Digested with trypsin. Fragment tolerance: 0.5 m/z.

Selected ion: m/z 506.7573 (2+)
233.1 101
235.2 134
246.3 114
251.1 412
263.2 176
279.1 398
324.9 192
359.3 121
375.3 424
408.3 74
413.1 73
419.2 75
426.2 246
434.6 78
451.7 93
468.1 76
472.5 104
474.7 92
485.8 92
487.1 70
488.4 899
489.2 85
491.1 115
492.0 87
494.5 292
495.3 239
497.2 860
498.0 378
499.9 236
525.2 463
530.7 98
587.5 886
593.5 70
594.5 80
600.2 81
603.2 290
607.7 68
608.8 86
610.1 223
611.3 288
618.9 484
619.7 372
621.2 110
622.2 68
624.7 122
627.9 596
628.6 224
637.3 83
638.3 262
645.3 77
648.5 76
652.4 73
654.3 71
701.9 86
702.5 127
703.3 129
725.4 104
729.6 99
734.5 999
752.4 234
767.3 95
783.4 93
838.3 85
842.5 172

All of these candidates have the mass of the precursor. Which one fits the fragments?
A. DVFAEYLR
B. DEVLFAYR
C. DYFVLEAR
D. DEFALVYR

C, i.e. DYFVLEAR. How many b and y ions match? 3 for A, 2 for B, 11 for C and 2 for D.

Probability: 99%
Fragment ions: y2 246.3, a2 251.1, b2 279.1, y3 375.3, b3-18 408.3, b3 426.2, y4 488.4, y4 M+1 489.2, b4 525.2, y5 587.5, b5 638.3, y6 734.5, b6 767.3, b7 838.3